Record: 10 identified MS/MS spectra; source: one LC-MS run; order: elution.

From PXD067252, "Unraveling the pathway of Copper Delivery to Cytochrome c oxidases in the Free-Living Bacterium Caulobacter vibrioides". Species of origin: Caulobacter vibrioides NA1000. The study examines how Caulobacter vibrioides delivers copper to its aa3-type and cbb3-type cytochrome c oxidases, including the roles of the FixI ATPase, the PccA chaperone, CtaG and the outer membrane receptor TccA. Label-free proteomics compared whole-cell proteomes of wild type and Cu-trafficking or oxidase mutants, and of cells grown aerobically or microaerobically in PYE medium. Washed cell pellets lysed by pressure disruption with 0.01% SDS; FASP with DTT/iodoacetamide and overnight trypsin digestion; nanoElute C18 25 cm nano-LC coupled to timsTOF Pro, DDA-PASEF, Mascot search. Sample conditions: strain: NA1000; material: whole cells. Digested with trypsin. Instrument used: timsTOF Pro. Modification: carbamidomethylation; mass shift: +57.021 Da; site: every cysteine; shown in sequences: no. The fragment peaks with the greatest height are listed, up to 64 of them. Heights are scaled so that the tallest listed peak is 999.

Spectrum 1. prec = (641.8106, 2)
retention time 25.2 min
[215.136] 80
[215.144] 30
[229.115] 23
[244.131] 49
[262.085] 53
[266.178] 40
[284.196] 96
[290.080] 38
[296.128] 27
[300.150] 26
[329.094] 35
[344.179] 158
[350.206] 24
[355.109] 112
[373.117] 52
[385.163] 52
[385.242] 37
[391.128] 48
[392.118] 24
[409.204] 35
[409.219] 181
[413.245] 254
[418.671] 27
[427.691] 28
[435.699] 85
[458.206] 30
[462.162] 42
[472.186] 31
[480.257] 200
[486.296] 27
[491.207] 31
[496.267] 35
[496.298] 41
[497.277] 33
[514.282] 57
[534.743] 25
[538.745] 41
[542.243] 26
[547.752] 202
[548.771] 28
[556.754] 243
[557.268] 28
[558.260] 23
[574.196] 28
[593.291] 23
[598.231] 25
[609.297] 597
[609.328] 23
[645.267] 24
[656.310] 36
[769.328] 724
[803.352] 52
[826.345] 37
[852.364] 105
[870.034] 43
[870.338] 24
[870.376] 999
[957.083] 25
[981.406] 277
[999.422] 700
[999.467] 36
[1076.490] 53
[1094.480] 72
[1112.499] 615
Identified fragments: {"870.38": "y7", "769.33": "y6", "999.42": "y8", "1112.50": "y9", "609.30": "y5", "981.41": "y8-H2O", "413.25": "b4", "556.75": "y9 2+", "547.75": "y9-H2O 2+", "480.26": "y4", "409.22": "y3", "344.18": "int(LET)", "852.36": "y7-H2O", "284.20": "b3", "435.70": "y7 2+", "1094.48": "y9-H2O", "514.28": "b5", "262.09": "int(TC)", "385.16": "y6 2+", "373.12": "int(ETC-H2O)", "803.35": "b7", "391.13": "int(ETC)", "462.16": "int(TCEA)", "290.08": "int(CE)", "385.24": "a4", "656.31": "b6-H2O", "491.21": "y8-H2O 2+"}
Peptide: AVLETCEAYAR [near certain]
Bond coverage: 7 of 10

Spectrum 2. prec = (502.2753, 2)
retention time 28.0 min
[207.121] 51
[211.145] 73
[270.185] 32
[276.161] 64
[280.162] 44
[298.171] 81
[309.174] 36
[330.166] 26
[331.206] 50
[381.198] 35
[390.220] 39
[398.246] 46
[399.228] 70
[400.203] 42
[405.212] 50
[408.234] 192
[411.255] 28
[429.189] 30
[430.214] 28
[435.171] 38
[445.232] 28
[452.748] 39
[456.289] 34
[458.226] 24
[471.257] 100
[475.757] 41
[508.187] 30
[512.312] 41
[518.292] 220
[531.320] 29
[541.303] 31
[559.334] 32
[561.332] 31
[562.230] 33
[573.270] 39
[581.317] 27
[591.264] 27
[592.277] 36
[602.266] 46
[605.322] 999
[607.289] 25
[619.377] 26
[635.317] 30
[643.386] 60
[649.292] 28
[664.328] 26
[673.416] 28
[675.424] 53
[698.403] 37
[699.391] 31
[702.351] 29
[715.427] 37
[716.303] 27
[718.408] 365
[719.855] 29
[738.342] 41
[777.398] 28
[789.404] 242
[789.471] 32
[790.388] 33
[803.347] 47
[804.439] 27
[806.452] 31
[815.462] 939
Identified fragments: {"605.32": "y5", "815.46": "y7", "718.41": "y6", "518.29": "y4", "408.23": "y7 2+", "211.15": "int(PL)", "399.23": "b4", "405.21": "y3", "330.17": "int(SLE)"}
Peptide: TSPLSLETR [near certain]
Bond coverage: 5 of 8

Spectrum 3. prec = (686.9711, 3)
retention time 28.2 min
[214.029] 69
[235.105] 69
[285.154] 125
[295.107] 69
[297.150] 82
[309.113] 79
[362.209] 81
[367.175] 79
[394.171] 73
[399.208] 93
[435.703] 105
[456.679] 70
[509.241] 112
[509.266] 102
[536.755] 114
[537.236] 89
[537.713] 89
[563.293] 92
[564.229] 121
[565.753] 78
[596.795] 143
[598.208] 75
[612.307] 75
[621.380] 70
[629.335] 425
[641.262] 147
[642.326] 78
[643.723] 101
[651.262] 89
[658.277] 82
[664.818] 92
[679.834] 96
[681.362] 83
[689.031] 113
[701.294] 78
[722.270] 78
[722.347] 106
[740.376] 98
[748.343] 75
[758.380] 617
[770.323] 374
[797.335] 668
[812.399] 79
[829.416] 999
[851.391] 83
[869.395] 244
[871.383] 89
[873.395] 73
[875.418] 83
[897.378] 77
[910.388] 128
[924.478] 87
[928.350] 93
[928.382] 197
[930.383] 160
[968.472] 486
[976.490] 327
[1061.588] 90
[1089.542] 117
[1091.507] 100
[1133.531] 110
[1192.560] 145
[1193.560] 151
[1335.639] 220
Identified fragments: {"797.34": "y7", "968.47": "b9", "770.32": "b7", "869.40": "b8", "928.38": "y8", "509.24": "b5-NH3", "537.71": "y9-NH3 2+", "871.38": "y15-NH3 2+", "851.39": "b8-H2O", "362.21": "int(VVY)", "701.29": "y12-NH3 2+"}
Peptide: DGKPQDEVVYMSAM(ox)EESK [very likely]
Bond coverage: 5 of 17

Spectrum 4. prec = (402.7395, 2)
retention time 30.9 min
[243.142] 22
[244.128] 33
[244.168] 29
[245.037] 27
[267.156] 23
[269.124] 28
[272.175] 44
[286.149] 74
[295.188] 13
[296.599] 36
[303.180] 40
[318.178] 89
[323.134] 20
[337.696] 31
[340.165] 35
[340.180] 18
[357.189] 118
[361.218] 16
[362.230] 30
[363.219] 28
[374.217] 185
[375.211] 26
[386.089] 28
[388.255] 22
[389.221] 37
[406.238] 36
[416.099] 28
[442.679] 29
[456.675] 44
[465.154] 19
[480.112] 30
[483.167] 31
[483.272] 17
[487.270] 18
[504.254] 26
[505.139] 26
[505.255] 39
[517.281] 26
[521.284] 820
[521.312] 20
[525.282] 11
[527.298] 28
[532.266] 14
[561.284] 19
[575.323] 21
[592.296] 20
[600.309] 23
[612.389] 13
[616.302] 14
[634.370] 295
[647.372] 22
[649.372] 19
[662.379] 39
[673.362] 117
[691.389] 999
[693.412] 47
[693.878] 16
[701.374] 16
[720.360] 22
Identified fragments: {"691.39": "y6", "521.28": "y4", "634.37": "y5", "374.22": "y3", "357.19": "y3-NH3", "286.15": "y2-NH3", "303.18": "y2", "389.22": "int(GIFA)", "504.25": "y4-NH3"}
Peptide: IGIFAQR [near certain]
Bond coverage: 5 of 6

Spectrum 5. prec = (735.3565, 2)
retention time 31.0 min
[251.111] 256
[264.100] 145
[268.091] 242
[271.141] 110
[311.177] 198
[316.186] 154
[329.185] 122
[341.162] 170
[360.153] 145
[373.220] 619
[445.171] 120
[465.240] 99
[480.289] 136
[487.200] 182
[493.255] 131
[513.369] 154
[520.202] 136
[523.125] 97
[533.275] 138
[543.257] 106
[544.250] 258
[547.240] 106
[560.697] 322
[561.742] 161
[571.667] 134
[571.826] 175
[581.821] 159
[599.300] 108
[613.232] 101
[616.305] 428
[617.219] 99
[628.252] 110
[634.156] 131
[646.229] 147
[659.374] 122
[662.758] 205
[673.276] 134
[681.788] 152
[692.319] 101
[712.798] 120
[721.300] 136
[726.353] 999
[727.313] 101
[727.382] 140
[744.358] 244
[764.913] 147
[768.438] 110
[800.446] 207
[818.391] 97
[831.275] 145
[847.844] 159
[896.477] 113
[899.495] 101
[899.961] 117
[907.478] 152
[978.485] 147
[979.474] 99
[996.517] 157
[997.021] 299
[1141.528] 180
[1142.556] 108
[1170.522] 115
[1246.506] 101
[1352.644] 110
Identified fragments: {"726.35": "b6", "373.22": "y3", "616.31": "y6", "744.36": "y7", "311.18": "b3-H2O", "1141.53": "y10", "329.19": "b3"}
Peptide: QSIYSFQGADPTR [very likely]
Bond coverage: 4 of 12

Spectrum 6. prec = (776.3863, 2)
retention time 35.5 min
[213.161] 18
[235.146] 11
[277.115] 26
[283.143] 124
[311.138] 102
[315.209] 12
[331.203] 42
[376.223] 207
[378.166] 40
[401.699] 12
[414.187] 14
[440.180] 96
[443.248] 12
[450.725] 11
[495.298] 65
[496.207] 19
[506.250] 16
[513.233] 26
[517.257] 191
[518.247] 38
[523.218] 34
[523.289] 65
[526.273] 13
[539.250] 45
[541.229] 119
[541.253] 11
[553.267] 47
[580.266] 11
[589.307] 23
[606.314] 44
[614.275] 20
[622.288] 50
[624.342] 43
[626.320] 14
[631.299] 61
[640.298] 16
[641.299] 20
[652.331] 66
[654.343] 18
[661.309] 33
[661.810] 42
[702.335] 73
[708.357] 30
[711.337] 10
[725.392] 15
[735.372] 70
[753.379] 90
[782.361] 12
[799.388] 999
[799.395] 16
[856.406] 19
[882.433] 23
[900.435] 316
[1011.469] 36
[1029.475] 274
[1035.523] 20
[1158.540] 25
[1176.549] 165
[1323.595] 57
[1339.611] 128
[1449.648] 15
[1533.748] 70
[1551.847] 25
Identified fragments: {"799.39": "y7", "900.44": "y8", "1029.48": "y9", "376.22": "b3", "517.26": "y4", "1176.55": "y10", "1339.61": "y11", "283.14": "int(YF-CO)", "541.23": "int(YFET)", "311.14": "int(YF)", "440.18": "int(YFE)", "753.38": "b6", "702.34": "y6", "735.37": "b6-H2O", "652.33": "b5", "495.30": "a4", "523.29": "b4", "631.30": "y5", "539.25": "int(VYFE)", "624.34": "a5", "661.81": "y11-H2O 2+ isotope", "378.17": "int(FET)", "1011.47": "y9-H2O", "661.31": "y11-H2O 2+", "1158.54": "y10-H2O", "882.43": "y8-H2O", "614.28": "y5-NH3", "1035.52": "b9", "213.16": "b2", "725.39": "a6", "782.36": "y7-NH3", "450.73": "y8 2+", "580.27": "y10-NH3 2+", "711.34": "y12-NH3 2+"}
Peptide: IVYFETPANPNMR [near certain]
Bond coverage: 8 of 12

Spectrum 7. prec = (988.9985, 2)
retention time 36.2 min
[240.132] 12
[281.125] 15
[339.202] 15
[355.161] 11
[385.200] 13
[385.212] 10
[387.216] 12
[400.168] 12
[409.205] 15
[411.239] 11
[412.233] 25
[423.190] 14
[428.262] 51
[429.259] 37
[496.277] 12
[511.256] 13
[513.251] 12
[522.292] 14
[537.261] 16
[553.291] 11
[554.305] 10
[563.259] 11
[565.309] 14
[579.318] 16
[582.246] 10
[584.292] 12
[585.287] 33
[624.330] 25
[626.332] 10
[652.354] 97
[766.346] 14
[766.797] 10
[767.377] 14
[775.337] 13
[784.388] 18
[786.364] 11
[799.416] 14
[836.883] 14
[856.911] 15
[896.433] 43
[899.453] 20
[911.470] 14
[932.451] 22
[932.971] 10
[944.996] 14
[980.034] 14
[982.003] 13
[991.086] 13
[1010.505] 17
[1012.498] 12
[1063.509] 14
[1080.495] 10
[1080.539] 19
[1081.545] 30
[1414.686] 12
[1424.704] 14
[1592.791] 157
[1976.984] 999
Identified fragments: {"1976.98": "parent", "1592.79": "y15", "652.35": "y6", "428.26": "y4", "896.43": "y8", "624.33": "b7", "932.45": "y18 2+", "1080.54": "y10", "1424.70": "y13", "766.35": "b8-H2O", "767.38": "y7", "1063.51": "y10-NH3", "400.17": "int(PAAC)", "513.25": "int(PAACL)", "411.24": "y4-NH3", "553.29": "b6", "355.16": "int(DPAA)", "385.21": "b4"}
Peptide: IGVDPAACLALEDSHPGVR [near certain]
Bond coverage: 9 of 18

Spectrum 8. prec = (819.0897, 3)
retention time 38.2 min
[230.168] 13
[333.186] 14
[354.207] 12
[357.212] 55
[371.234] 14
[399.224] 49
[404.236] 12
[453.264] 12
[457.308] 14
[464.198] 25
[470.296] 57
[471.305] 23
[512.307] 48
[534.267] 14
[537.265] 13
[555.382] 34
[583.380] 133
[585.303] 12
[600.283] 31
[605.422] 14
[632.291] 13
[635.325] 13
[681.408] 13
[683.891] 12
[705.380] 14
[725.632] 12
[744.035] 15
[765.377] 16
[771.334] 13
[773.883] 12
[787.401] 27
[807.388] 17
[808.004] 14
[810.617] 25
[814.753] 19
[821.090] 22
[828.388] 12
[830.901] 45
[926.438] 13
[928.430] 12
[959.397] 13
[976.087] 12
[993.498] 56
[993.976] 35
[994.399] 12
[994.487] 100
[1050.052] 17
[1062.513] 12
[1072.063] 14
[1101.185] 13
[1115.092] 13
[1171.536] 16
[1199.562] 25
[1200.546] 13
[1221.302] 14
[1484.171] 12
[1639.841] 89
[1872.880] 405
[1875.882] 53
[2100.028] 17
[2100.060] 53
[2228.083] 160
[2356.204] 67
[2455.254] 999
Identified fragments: {"2455.25": "parent", "1872.88": "y16", "2228.08": "y19", "583.38": "b5", "2356.20": "y20", "470.30": "b4", "993.50": "y17 2+", "357.21": "b3", "830.90": "y14 2+", "555.38": "a5", "600.28": "y10 2+", "1199.56": "y10", "765.38": "y13-NH3 2+", "534.27": "y5", "928.43": "y16-NH3 2+", "453.26": "b4-NH3", "1062.51": "y9", "773.88": "y13 2+"}
Peptide: VKELIPDNPHLHNWLDMAGQK [near certain]
Bond coverage: 10 of 20

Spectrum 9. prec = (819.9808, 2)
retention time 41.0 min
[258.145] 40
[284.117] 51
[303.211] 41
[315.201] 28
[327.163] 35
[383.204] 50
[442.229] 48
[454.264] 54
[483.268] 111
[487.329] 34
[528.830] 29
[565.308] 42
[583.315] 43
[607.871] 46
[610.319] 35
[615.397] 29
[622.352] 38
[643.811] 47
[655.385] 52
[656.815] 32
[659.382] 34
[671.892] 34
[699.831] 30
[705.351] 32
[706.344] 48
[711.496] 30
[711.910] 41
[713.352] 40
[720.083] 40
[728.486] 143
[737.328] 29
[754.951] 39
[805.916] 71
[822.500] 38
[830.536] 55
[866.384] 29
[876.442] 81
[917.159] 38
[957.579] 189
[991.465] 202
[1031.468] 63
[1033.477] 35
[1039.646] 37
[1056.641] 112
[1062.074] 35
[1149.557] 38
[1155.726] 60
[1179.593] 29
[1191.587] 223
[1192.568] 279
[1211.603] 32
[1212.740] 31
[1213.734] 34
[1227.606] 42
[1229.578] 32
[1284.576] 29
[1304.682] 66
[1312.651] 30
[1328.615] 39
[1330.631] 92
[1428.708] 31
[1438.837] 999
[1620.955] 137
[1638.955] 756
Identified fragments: {"1438.84": "y13", "1638.96": "parent", "957.58": "y8", "728.49": "y6", "1056.64": "y9", "1155.73": "y10", "583.32": "b6", "565.31": "b6-H2O", "303.21": "y2", "1039.65": "y9-NH3", "610.32": "int(PEGVVQ)", "487.33": "y4", "1213.73": "y11 isotope", "1212.74": "y11", "528.83": "y9 2+", "615.40": "y5"}
Peptide: LSPEGVVQTLQALKR [near certain]
Bond coverage: 9 of 14

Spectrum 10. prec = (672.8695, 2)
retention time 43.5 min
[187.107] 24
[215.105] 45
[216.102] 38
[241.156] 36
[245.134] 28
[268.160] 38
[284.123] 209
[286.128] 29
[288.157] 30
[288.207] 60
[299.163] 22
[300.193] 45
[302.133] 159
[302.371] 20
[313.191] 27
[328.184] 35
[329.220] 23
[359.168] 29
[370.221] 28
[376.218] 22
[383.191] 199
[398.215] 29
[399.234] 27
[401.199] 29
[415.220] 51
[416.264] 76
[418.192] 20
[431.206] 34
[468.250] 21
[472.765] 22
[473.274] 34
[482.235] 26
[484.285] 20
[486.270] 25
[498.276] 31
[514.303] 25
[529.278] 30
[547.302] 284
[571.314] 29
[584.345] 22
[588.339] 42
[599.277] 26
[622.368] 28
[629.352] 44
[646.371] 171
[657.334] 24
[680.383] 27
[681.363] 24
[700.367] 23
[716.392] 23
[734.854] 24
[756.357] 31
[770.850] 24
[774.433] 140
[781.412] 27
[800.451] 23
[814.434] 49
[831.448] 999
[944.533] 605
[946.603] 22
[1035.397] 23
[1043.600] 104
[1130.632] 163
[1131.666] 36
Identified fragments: {"831.45": "y7", "944.53": "y8", "547.30": "y4", "284.12": "b3-H2O", "383.19": "b4-H2O", "646.37": "y5", "1130.63": "y10", "302.13": "b3", "774.43": "y6", "1043.60": "y9", "416.26": "y3", "288.21": "y2", "814.43": "y7-NH3", "215.11": "b2", "300.19": "int(SVL)", "629.35": "y5-NH3", "571.31": "b6", "401.20": "b4", "399.23": "y3-NH3", "781.41": "b8-NH3", "187.11": "a2", "681.36": "b7-H2O", "472.77": "y8 2+"}
Peptide: DVSVLGQVMQLR [near certain]
Bond coverage: 9 of 11